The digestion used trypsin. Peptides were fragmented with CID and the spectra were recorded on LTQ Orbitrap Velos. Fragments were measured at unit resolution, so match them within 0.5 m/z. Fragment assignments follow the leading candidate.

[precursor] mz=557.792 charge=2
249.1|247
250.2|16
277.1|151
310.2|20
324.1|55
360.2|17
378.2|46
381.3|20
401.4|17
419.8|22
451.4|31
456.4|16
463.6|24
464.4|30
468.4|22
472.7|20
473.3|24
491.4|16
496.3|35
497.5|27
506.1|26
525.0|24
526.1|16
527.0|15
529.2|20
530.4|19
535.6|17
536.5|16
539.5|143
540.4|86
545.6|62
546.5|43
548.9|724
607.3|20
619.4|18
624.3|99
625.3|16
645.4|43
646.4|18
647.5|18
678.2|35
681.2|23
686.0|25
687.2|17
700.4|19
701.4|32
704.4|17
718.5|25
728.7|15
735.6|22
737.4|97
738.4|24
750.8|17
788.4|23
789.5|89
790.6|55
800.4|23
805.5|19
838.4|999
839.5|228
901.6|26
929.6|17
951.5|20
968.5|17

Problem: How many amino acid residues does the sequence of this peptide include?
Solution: It has 9 residues.

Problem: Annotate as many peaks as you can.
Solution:
310.2,y2 +YK
496.3,y4 +DA
624.3,y5 +Q
737.4,y6 +L
838.4,y7 +T
419.8,y7 2+
277.1,b2 +YI
378.2,b3 +T
607.3,y5-NH3
473.3,b4-H2O
788.4,b7-NH3
249.1,a2 or y4 2+
548.9,p-H2O 2+
625.3,y5 isotope
738.4,y6 isotope
839.5,y7 isotope

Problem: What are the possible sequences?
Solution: YITLQDAYK
Match probability: 99%

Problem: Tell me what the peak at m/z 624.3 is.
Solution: The signal at m/z 624.3 is annotated y5: the last 5 residues (QDAYK), charge 1+.